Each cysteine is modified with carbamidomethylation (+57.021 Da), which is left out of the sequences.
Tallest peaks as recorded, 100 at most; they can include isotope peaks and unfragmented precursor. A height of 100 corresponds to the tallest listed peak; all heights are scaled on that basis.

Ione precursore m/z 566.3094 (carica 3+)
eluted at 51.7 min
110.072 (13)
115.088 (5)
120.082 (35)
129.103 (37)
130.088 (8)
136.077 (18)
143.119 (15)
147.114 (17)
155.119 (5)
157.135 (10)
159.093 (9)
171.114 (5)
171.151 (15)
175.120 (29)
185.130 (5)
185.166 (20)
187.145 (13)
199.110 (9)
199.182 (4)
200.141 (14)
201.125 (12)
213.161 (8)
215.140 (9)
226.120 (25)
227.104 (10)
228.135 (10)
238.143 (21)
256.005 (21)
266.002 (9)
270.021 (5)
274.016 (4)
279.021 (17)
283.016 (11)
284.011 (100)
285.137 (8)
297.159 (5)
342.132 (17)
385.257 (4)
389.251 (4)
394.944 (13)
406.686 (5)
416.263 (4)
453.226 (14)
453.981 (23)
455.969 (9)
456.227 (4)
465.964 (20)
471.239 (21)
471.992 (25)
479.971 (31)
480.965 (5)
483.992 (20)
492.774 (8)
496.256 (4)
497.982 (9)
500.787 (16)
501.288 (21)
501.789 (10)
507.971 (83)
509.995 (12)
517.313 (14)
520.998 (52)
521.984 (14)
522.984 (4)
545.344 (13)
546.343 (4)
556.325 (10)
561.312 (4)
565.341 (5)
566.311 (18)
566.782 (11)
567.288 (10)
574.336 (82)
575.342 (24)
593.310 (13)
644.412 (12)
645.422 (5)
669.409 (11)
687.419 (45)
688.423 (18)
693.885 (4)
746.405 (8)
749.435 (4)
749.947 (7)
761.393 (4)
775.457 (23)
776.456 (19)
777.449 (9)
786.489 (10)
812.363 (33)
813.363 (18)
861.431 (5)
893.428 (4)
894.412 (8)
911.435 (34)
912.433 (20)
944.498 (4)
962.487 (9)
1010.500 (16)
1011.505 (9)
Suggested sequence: HFSVPEDVVLGTAIGR
Assignment confidence: high
Modifications: none
Elemental formula: C76H121N21O23
Calculated monoisotopic mass: 1695.8944 Da
Precursor error: +7.0 ppm
Intensity explained: 33%
Protein's organism: Homo sapiens
Neutral mass: 1695.906 Da
Annotation: 175.12 is y(1), 416.26 is y(4), 517.31 is y(5), 574.34 is y(6), 687.42 is y(7), 786.49 is y(8), 285.14 is b(2), 471.24 is b(4), 812.36 is b(7), 406.69 is b(7)++, 911.44 is b(8), 1010.50 is b(9), 556.33 is y(6)-H2O, 669.41 is y(7)-H2O, 453.23 is b(4)-H2O, 893.43 is b(8)-H2O, 566.31 is precursor+++, 342.13 is int. PED, 110.07 is H immonium, 120.08 is F immonium, 575.34 is y(6) 13C, 688.42 is y(7) 13C, 813.36 is b(7) 13C, 912.43 is b(8) 13C, 1011.51 is b(9) 13C

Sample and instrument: The biological material was derived from Homo sapiens. Fragmented by HCD.